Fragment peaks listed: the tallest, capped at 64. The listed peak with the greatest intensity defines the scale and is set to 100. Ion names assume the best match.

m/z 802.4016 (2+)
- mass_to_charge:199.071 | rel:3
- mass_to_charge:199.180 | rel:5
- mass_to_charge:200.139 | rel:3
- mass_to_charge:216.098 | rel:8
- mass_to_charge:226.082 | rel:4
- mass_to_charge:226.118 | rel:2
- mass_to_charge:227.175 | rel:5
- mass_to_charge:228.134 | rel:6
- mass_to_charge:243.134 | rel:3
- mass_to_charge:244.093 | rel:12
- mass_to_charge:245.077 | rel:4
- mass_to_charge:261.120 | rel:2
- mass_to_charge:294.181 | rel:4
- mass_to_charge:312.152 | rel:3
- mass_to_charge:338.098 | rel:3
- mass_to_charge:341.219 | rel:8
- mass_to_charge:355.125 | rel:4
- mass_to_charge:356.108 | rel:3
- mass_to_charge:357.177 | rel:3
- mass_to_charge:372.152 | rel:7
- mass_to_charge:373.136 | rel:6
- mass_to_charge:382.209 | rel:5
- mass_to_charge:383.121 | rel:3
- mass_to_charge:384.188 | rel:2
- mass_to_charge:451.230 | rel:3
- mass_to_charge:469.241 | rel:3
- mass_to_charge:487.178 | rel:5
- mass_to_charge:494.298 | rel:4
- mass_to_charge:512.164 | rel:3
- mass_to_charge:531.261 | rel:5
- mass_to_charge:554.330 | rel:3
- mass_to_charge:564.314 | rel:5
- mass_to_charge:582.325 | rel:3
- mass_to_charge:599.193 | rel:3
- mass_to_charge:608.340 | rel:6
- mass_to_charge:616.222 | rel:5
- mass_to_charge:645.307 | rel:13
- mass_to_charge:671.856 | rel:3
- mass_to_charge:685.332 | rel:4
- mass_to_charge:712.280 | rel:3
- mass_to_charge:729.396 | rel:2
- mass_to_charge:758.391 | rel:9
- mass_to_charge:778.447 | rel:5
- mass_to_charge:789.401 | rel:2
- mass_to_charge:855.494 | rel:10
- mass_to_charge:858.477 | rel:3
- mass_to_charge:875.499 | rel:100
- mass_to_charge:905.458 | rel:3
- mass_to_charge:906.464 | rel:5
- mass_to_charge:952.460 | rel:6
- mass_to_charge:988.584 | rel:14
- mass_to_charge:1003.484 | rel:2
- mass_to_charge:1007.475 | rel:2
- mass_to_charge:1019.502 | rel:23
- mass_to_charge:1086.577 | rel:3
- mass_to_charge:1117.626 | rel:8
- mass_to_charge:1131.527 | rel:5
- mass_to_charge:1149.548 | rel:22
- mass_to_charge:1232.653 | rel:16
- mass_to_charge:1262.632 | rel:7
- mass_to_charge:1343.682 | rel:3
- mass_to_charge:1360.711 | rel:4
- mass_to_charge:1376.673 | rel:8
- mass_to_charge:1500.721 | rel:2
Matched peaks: {"y2": 294.181, "y4": 494.298, "y5": 608.340, "y7": 778.447, "y8": 875.499, "y9": 988.584, "y10": 1117.626, "y11": 1232.653, "y12": 1360.711, "b2": 244.093, "b3": 372.152, "b4": 487.178, "b5": 616.222, "y8-NH3": 858.477, "y12-NH3": 1343.682, "y12-H2O²⁺": 671.856, "b2-H2O": 226.082, "b3-NH3": 355.125, "b5-NH3": 599.193, "b6-NH3": 712.280, "a2": 216.098, "int(IN-CO)": 200.139, "int(IN)": 228.134, "int(EL)": 243.134, "int(DE)": 245.077, "int(EQD)": 373.136, "int(PGIN)": 382.209, "int(PGINS)": 469.241, "int(PGINSI)": 582.325}
ID: NEQDELPGINSIFK (99%)
Calculated mass: 1602.7890 Da | Precursor mass error: -0.2 ppm | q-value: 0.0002 | Source protein: Transcriptional regulatory protein TOD6 (TOD6, P34219) | Residues: 509-522 | Species: Saccharomyces cerevisiae

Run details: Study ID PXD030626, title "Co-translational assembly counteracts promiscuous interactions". organism=Saccharomyces cerevisiae. Protease used: trypsin. Acquisition was done on Orbitrap Fusion Lumos. Processing: isotope clusters collapsed and converted to charge 1; other peaks left as measured.